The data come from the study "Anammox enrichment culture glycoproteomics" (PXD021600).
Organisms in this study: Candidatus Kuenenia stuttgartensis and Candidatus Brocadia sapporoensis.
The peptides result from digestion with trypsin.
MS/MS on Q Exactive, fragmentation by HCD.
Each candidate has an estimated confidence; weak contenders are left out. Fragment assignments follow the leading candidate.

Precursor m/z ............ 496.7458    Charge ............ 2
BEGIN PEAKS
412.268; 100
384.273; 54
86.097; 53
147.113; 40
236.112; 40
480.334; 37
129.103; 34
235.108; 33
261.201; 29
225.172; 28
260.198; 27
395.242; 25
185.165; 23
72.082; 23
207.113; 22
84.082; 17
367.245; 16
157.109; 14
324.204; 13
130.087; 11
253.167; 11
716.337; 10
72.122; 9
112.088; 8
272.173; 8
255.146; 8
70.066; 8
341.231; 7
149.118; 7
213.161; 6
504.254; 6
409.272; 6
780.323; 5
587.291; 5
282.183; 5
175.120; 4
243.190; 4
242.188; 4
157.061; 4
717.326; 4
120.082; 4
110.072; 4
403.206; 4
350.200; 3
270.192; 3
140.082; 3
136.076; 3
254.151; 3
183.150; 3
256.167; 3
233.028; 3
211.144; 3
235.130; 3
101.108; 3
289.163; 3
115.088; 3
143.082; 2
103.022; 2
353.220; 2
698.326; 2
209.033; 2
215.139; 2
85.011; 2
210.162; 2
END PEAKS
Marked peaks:
72.082,immonium V
86.097,immonium L/I
112.088,immonium R-NH3
157.109,y1-H2O
175.120,y1
185.165,a2
213.161,b2
289.163,y2
403.206,y3
504.254,y4
587.291,y5-CH4SO
716.337,y6-CH4SO
Likeliest peptide: VLEM[+15.9949]TNNR (very strong)
Modified residues: oxidation on M4 | Mass error: +1.4 ppm | Backbone bonds with an ion: 5 of 7 | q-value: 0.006 | Protein: NADP-dependent isopropanol dehydrogenase (adh, Q1Q2Z1) | Location: 227-234 | Species: Kuenenia stuttgartiensis